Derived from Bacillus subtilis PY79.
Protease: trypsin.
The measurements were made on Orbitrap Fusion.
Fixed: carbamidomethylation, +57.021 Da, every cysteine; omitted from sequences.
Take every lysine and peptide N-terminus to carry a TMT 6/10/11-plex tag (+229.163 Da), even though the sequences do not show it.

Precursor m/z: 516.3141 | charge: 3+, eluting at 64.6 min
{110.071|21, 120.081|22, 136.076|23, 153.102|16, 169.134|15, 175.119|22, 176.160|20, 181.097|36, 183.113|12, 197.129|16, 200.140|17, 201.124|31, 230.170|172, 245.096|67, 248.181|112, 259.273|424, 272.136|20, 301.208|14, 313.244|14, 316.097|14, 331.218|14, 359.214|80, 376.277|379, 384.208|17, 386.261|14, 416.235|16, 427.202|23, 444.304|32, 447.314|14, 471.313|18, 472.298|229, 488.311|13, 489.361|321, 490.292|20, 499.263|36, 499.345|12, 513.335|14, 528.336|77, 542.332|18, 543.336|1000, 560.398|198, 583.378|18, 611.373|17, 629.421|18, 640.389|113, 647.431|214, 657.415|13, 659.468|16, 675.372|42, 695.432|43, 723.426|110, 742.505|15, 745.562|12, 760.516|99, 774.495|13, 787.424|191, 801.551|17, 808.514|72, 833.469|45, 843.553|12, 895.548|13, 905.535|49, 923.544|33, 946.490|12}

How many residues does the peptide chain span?
10 residues long.

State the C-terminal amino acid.
Lysine, K.

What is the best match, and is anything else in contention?
ELAPM(ox)LSAIK
Posterior probability: 99%

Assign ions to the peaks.
376.277: y1 +K, 489.361: y2 +I, 560.398: y3 +A, 647.431: y4 +S, 760.516: y5 +L, 359.214: b1 +E, 472.298: b2 +L, 543.336: b3 +A, 640.389: b4 +P, 787.424: b5 +M(ox), 629.421: y4-H2O, 742.505: y5-H2O, 843.553: y6-CH4SO, 723.426: b5-CH4SO, 923.544: b7-CH4SO, 331.218: a1, 444.304: a2, 183.113: int LS-H2O, 201.124: int LS, 245.096: int PM(ox), 230.170: cleaved tag

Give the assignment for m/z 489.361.
m/z 489.361 is y2: the last 2 residues (IK), charge 1+.

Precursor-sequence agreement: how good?
Error -0.1 ppm vs. calculated m/z 516.3141.

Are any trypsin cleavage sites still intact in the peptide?
There are none.

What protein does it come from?
Uncharacterized protein YjzB (yjzB, O34891), residues 66 to 75.